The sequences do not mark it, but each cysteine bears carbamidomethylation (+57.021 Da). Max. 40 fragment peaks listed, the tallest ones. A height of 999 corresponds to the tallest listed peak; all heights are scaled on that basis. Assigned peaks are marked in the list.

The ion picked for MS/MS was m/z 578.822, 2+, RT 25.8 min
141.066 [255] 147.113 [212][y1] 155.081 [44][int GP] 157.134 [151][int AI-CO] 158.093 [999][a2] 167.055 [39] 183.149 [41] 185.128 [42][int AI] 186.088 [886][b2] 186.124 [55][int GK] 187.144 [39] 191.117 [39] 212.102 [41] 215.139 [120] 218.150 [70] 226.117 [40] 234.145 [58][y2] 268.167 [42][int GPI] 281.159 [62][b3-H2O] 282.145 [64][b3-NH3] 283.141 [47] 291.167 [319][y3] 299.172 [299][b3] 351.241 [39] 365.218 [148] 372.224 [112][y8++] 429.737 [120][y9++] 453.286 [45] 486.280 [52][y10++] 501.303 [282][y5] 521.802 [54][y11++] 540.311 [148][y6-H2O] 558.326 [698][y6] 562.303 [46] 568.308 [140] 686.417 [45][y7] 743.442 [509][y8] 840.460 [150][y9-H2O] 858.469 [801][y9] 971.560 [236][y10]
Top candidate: NAIDGKGPIGSK (99%)
Modifications: none; Formula: C49H85N15O17; Theoretical neutral mass: 1155.6248 Da; Matched intensity: 85%; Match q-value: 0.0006; Observed mass: 1155.629 Da; Stretches of unproven order: P8-I9

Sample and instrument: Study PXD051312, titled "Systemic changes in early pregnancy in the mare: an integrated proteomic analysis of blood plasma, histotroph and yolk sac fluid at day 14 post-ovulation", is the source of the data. The material is from Equus caballus. The proteins had been digested by trypsin. Fragmentation was done with HCD.